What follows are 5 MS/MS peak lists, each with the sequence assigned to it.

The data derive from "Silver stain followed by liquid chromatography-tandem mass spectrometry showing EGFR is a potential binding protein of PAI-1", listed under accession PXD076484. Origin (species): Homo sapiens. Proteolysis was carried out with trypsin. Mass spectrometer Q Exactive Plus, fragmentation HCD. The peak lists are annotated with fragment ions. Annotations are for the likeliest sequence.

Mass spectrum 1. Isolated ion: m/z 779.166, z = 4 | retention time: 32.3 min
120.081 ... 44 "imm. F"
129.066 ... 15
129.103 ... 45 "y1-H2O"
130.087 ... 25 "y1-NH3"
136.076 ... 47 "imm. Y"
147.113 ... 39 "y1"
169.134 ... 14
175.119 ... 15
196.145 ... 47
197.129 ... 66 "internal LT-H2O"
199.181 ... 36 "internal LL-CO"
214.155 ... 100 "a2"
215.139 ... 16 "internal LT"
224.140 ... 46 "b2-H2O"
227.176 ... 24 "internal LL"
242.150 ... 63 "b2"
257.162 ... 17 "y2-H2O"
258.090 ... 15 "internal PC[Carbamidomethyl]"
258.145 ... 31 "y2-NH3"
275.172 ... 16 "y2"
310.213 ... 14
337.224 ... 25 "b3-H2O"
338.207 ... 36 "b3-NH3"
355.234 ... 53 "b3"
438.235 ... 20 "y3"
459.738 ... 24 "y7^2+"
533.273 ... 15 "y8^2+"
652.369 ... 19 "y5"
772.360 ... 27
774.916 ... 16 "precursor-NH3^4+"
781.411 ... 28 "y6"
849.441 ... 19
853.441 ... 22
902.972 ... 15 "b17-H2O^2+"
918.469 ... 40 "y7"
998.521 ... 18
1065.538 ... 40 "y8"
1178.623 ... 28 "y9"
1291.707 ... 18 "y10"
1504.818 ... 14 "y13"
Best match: QLLLTADDRVNPC[Carbamidomethyl]IGGVILFHETLYQK
Reliability: 90%
Mods: carbamidomethylation on C13 | Calculated mass: 3112.6379 Da | Source protein: Fructose-bisphosphate aldolase A (ALDOA, P04075) | Residues the ladder does not order: Q1-L2, L4-I14, G15-V17, T23-L24

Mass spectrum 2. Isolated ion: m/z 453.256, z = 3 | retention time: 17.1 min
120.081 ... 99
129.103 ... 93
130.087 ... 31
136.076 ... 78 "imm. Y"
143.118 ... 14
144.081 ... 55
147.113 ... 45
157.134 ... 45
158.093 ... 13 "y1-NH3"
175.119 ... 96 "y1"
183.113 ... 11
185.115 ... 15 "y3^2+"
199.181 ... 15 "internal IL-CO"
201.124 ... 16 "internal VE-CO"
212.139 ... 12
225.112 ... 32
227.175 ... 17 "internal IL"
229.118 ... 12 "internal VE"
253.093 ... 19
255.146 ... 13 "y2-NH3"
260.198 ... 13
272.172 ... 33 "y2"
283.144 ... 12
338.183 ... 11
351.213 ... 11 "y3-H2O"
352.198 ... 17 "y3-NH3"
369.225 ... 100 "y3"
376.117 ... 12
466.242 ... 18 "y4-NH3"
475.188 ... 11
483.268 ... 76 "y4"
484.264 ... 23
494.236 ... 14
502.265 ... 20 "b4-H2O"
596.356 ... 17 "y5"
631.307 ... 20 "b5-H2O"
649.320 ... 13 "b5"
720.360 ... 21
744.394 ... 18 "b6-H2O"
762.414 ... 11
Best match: EYKVEILNPPR
Reliability: 99%
Mods: none | Calculated mass: 1356.7402 Da | Source protein: Ubiquitin-like domain-containing CTD phosphatase 1 (UBLCP1, Q8WVY7) | Residues the ladder does not order: E1-E5

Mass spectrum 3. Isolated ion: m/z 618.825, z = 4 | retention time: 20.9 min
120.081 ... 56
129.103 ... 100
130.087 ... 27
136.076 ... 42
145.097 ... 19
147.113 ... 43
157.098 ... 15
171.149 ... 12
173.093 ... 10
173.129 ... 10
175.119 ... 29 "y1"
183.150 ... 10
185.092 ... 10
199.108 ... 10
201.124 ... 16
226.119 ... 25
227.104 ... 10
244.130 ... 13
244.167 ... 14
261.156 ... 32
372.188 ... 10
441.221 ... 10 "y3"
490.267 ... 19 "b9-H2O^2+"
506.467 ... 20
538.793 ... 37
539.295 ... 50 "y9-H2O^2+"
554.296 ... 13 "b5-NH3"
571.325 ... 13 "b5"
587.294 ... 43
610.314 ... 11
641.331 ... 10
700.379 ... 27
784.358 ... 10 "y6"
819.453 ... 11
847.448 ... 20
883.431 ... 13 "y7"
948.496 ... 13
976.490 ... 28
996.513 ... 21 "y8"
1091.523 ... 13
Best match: KLQSNPSLEGVSHVIVDEVHER
Reliability: 90%
Mods: none | Calculated mass: 2471.2769 Da | Source protein: ATP-dependent RNA helicase DHX30 (DHX30, Q7L2E3) | Residues the ladder does not order: K1-N5, P6-V14, D17-V19, H20-E21
Likely co-fragmented peptide: RAPFDLFENK, 2+, precursor 618.82. Ions: y1 147.11, y2 261.16, b5 587.29, b6 700.38, b7 847.45, b8 976.49

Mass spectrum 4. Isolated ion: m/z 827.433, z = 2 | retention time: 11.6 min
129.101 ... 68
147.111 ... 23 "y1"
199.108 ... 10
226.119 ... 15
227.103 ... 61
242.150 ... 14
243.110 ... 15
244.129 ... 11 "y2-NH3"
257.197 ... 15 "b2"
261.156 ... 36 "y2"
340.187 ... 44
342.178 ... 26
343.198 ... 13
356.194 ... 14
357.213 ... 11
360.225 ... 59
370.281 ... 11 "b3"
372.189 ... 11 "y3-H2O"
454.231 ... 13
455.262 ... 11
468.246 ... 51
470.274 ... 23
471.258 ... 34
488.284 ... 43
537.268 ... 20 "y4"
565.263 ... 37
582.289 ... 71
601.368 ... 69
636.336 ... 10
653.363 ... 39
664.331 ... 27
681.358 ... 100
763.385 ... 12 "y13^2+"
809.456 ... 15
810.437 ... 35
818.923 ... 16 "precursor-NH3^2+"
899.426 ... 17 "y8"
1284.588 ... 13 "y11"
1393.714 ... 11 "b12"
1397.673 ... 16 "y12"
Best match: KKIEQQGGFTFENK
Reliability: 99%
Mods: none | Calculated mass: 1652.8522 Da | Source protein: Importin-8 (IPO8, O15397) | Residues the ladder does not order: E4-Q6, G7-T10, F11-E12

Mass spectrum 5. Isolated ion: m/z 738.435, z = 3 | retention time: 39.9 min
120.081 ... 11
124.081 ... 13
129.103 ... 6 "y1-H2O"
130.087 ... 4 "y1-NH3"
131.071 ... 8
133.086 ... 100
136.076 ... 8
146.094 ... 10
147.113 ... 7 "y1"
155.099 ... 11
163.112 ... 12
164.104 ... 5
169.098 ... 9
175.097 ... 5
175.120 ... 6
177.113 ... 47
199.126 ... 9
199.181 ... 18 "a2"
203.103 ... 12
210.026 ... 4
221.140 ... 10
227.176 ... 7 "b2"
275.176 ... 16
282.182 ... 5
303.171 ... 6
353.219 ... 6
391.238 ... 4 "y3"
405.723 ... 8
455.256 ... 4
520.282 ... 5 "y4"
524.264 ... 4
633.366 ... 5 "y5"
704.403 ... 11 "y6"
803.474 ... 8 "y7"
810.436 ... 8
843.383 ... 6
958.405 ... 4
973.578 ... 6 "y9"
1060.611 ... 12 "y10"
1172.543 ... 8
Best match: IIPAIATTTATVSGLVALEMIK
Reliability: 90%
Mods: none | Calculated mass: 2212.2752 Da | Source protein: Ubiquitin-like modifier-activating enzyme 6 (UBA6, A0AVT1) | Residues the ladder does not order: P3-V12, G14-L15, M20-I21